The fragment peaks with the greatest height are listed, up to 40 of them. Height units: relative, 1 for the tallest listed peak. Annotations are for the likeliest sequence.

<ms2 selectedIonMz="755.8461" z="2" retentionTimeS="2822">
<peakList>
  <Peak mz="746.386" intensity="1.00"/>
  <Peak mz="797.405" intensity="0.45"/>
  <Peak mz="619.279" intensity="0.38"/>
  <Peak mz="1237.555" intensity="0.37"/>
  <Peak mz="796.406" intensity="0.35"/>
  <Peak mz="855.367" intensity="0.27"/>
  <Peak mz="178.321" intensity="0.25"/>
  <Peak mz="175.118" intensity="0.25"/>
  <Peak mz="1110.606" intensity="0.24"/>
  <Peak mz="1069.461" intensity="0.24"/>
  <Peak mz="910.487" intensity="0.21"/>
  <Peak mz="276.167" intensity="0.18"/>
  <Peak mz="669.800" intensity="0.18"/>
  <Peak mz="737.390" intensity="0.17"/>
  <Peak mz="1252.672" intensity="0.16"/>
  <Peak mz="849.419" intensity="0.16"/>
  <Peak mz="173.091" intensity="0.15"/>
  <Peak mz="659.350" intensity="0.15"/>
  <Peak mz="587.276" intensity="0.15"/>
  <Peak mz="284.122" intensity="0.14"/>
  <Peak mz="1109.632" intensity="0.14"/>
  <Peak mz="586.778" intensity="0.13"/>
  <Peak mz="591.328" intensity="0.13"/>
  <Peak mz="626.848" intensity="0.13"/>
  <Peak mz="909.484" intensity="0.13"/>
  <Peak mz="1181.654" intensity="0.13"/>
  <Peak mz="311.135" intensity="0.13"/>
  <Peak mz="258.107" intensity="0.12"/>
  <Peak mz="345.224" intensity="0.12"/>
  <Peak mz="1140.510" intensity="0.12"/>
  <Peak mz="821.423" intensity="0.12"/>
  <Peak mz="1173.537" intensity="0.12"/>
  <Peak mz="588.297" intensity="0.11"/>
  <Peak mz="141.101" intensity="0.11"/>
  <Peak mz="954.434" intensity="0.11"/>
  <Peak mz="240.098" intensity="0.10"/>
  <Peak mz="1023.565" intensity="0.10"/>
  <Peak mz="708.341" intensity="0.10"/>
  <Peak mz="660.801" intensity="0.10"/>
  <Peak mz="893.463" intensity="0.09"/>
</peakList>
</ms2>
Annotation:
175.118	y1 +R
276.167	y2 +T
855.367	y7
954.434	y8 +V
1069.461	y9 +D
1140.510	y10 +A
1237.555	y11 +P
619.279	y11^2+
669.800	y12^2+ +T
173.091	b2 +TA
587.276	y11-CH4SO^2+
660.801	y12-H2O^2+
737.390	b8-H2O
284.122	int. PAD
Best candidate: TATPADVVM(+15.99)MSDTR
How sure: about even, 55%
Alternative assignments: TATPADVVMM(+15.99)SDTR (about even, 45%)
Localization is not certain.
Precursor neutral mass: 1509.678 Da

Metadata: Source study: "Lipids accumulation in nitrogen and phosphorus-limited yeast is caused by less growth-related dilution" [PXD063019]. Organisms in this study: Yarrowia lipolytica and Rhodotorula toruloides. Conditions of this sample: strain: IFO0880; material: cells; method: label-free data-dependent acquisition, Orbitrap Fusion Lumos. Digestion of the proteins employed trypsin. The technique used to fragment the peptides was HCD.